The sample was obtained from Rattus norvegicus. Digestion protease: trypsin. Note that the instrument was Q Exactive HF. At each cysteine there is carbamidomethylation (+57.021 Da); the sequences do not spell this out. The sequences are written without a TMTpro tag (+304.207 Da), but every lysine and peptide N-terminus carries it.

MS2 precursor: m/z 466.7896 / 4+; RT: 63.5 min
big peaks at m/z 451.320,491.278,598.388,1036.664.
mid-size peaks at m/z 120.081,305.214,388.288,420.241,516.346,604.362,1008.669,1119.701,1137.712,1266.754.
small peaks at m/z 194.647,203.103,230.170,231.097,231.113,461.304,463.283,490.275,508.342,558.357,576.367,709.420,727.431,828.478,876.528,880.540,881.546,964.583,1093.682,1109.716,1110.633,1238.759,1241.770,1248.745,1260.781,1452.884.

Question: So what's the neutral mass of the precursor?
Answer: With 1.00728 as the proton mass, (m/z − 1.00728) × 4 = 1863.129 Da.

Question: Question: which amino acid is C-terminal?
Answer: It is lysine (K).

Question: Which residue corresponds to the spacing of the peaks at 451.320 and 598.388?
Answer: A difference of 147.068 is observed; it matches phenylalanine (F), residue mass 147.068.

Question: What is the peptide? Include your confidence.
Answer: DALKTEFK
Conf.: confident, 99%
Could also be: none in contention

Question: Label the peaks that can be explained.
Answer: 120.081 is Imm-F, 203.103 is int(TE-CO), 231.097 is int(TE), 305.214 is tag ion, 420.241 is b1+, 451.320 is y1+, 463.283 is a2+, 491.278 is b2+, 576.367 is a3+, 598.388 is y2+, 604.362 is b3+, 709.420 is y3-H2O+, 727.431 is y3+, 828.478 is y4+, 1008.669 is a4+, 1036.664 is b4+, 1109.716 is a5+, 1119.701 is b5-H2O+, 1137.712 is b5+, 1238.759 is a6+, 1248.745 is b6-H2O+, 1260.781 is y5+, 1266.754 is b6+

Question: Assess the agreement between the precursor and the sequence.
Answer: m/z calculated: 466.7895. Resulting error: +0.3 ppm.

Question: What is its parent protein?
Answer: ATP synthase F(1) complex subunit epsilon, mitochondrial (Atp5f1e, P29418), residues 25 to 32 (other genes whose proteins hold it: 1).

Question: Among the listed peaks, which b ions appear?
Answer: b1, b2, b3, b4, b5 and b6.